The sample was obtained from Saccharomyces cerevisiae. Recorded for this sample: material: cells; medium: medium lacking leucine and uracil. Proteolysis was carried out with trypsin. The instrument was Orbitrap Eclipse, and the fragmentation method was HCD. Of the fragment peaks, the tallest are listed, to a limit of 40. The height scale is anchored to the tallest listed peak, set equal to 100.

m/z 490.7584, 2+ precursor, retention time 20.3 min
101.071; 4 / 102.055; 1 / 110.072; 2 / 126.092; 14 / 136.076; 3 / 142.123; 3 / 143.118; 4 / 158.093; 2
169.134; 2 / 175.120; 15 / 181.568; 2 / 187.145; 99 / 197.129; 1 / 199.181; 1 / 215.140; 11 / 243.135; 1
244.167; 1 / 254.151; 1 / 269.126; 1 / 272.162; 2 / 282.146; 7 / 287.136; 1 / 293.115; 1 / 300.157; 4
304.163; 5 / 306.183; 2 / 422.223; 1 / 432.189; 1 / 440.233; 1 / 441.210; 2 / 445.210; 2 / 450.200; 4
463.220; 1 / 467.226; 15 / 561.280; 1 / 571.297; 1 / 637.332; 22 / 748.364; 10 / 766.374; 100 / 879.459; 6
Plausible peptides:
#1 TIEK(+42.01)YER (firm)
Neutral mass: 979.502 Da
Stretches of unproven order: none
Fragment matches: 102.06 [imm E], 126.09 [imm K(ac)-NH3], 136.08 [imm Y], 143.12 [imm K(ac)], 158.09 [y1-NH3+], 175.12 [y1+], 187.15 [a2+], 197.13 [b2-H2O+], 215.14 [b2+], 243.14 [internal IE], 272.16 [internal EK(+42.01)-CO], 282.15 [internal EK(+42.01)-H2O], 287.14 [y2-NH3+], 293.12 [internal YE], 300.16 [internal EK(+42.01)], 304.16 [y2+], 440.23 [y6++], 445.21 [internal EK(+42.01)Y-H2O], 450.20 [y3-NH3+], 463.22 [internal EK(+42.01)Y], 467.23 [y3+], 637.33 [y4+], 748.36 [y5-H2O+], 766.37 [y5+], 879.46 [y6+]